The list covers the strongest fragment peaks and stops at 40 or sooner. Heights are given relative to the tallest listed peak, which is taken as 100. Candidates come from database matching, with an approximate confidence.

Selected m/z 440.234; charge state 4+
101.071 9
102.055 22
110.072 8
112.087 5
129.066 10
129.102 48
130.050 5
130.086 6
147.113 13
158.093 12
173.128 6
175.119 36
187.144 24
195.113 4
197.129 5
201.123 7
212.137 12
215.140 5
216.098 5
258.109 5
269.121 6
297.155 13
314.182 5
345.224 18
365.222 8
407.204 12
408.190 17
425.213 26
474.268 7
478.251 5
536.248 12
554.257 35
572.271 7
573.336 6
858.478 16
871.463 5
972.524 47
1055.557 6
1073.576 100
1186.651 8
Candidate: EGKQEITNERVEGLR (prob. 99%)
Mods: none; Bond coverage: 9 of 14; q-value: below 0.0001; From protein: Uncharacterized oxidoreductase DltE (dltE, P39577); Organism: Bacillus subtilis; Stretches of unproven order: E1-E5, G13-L14
Interpreted peaks:
101.071 9 Imm-Q
102.055 22 a1
110.072 8 ?
112.087 5 Imm-R-NH3
129.066 10 ?
129.102 48 ?
130.050 5 ?
130.086 6 ?
147.113 13 ?
158.093 12 y1-NH3
173.128 6 ?
175.119 36 y1
187.144 24 int. IT-CO
195.113 4 ?
197.129 5 int. IT-H2O
201.123 7 ?
212.137 12 ?
215.140 5 int. IT
216.098 5 int. TN
258.109 5 int. QE
269.121 6 ?
297.155 13 b3-H2O
314.182 5 int. GKQ
345.224 18 y3
365.222 8 y6++
407.204 12 ?
408.190 17 ?
425.213 26 b4-H2O
474.268 7 y4
478.251 5 y8-NH3++
536.248 12 ?
554.257 35 b5-H2O
572.271 7 b5
573.336 6 y5
858.478 16 y7
871.463 5 ?
972.524 47 y8
1055.557 6 y9-H2O
1073.576 100 y9
1186.651 8 y10

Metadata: Sampled organism(s): Bacillus subtilis subsp. subtilis str. 168. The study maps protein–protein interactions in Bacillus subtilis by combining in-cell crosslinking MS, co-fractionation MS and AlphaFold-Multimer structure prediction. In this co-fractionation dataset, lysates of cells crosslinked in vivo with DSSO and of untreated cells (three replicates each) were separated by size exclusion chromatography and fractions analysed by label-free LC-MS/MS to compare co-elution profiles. Sample conditions: strain: 168. Proteolysis: trypsin. MS used: Q Exactive.